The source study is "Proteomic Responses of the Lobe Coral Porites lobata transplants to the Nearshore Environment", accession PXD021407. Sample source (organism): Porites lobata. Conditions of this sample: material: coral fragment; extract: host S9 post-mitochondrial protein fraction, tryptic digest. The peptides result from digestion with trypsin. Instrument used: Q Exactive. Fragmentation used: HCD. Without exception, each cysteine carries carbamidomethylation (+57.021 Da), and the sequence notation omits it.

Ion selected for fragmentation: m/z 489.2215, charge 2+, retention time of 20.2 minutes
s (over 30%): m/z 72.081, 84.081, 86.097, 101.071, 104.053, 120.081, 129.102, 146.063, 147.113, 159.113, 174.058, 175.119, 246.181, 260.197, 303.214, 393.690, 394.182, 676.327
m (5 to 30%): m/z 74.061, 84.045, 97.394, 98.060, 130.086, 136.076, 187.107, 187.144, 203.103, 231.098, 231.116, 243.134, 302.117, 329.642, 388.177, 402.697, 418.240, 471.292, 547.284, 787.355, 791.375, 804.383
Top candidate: (ac)-MQEEDRK
Confidence: 99%
PTMs: acetylation on the N-terminus
Theoretical neutral mass: 976.4284 Da
Precursor error: +0.1 ppm
Backbone bonds with an ion: 6 of 6
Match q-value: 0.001
Observed mass: 976.428 Da
Stretches of unproven order: none
Peak identities:
  147.113 y1
  303.214 y2
  418.240 y3
  547.284 y4
  676.327 y5
  804.383 y6
  402.697 y6++
  174.058 b1
  302.117 b2
  129.102 y1-H2O
  130.086 y1-NH3
  787.355 y6-NH3
  393.690 y6-H2O++
  394.182 y6-NH3++
  146.063 a1
  84.045 Imm-E-H2O
  84.081 Imm-K-NH3
  101.071 Imm-Q
  104.053 Imm-M